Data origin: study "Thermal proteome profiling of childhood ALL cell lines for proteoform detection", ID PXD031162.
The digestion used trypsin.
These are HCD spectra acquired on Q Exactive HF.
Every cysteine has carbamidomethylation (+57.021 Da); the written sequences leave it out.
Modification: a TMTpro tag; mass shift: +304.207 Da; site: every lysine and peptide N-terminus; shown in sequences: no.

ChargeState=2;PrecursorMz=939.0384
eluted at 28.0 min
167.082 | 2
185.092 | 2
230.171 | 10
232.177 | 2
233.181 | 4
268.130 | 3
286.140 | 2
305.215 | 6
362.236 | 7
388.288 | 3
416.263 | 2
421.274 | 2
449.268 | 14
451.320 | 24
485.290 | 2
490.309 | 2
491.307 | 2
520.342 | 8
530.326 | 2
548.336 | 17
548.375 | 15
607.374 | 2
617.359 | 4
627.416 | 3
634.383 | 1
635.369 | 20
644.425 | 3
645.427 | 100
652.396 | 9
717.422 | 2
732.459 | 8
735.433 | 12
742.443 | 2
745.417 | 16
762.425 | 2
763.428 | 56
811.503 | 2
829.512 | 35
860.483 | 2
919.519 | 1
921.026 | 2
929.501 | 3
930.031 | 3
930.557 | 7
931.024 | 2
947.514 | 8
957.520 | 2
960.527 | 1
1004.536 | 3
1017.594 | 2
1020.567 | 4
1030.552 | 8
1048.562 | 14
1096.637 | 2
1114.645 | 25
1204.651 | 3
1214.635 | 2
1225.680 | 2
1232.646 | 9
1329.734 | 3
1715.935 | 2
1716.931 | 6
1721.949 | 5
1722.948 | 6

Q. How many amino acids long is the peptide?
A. The peptide is 13 residues long.

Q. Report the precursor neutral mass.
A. 1876.062 Da, i.e. (m/z − 1.00728) × 2.

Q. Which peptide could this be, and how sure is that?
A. GSVSQPSTPSPPK, 0.99

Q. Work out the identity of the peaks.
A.
- internal PS-H2O, 167.082
- internal PS, 185.092
- internal PST-H2O, 268.130
- internal PST, 286.140
- intact tag, 305.215
- b1, 362.236
- a2, 421.274
- b2, 449.268
- y1, 451.320
- a3, 520.342
- b3-H2O, 530.326
- b3, 548.336
- y2, 548.375
- a4, 607.374
- b4-H2O, 617.359
- y3-H2O, 627.416
- b4, 635.369
- y3, 645.427
- y4, 732.459
- a5, 735.433
- b5-H2O, 745.417
- b5, 763.428
- y5-H2O, 811.503
- y5, 829.512
- b6, 860.483
- a7, 919.519
- b7-H2O, 929.501
- p-H2O(2+), 930.031
- y6, 930.557
- b7, 947.514
- y7, 1017.594
- a8, 1020.567
- b8-H2O, 1030.552
- b8, 1048.562
- y8-H2O, 1096.637
- y8, 1114.645
- a10, 1204.651
- b10-H2O, 1214.635
- y9-NH3, 1225.680
- b10, 1232.646
- y10, 1329.734

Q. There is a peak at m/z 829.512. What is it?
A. What appears at m/z 829.512 is y5, namely the last 5 residues (PSPPK), charge 1+.

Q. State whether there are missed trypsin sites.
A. The peptide contains none.

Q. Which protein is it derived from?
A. Protein transport protein Sec16A (SEC16A, O15027), residues 586 to 598.